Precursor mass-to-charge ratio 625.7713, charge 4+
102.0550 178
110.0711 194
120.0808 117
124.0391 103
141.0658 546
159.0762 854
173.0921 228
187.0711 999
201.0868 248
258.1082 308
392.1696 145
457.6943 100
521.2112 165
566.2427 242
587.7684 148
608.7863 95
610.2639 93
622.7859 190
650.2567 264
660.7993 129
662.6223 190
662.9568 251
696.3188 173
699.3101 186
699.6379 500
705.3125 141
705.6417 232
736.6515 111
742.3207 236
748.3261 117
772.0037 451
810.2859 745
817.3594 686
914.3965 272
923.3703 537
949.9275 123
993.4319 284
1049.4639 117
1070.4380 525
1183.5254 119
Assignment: GEAEQSAGHPSEHLFIC[Carbamidomethyl]EEC[Carbamidomethyl]GR [almost certain]
Mods: carbamidomethylation on C17 and carbamidomethylation on C20
Elemental formula: C102H154N32O38S2
Theoretical neutral mass: 2499.0543 Da
Mass error: +0.7 ppm
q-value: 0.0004
Measured neutral mass: 2499.056 Da
Order not shown by the fragments: G1-E2, G8-H9, P10-E12, C20-R22
Labelled peaks:
* 102.0550 = immonium E
* 110.0711 = immonium H
* 120.0808 = immonium F
* 159.0762 = a2
* 173.0921 = int(EA-CO)
* 187.0711 = b2
* 201.0868 = int(EA)
* 258.1082 = b3
* 392.1696 = y3
* 521.2112 = y4
* 650.2567 = y5
* 660.7993 = y10++
* 662.6223 = y17+++
* 662.9568 = y17+++ M+1
* 705.3125 = y18+++
* 705.6417 = y18+++ M+1
* 748.3261 = y19+++
* 772.0037 = y20+++
* 810.2859 = y6
* 817.3594 = y13++
* 914.3965 = y15++
* 923.3703 = y7
* 949.9275 = y16++
* 993.4319 = y17++
* 1070.4380 = y8
* 1183.5254 = y9

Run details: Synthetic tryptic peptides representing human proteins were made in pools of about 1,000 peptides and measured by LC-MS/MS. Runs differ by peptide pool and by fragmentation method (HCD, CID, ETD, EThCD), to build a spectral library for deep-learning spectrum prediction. Spectra were recorded on Orbitrap Fusion ETD using HCD fragmentation. These are synthetic peptides, not a digest.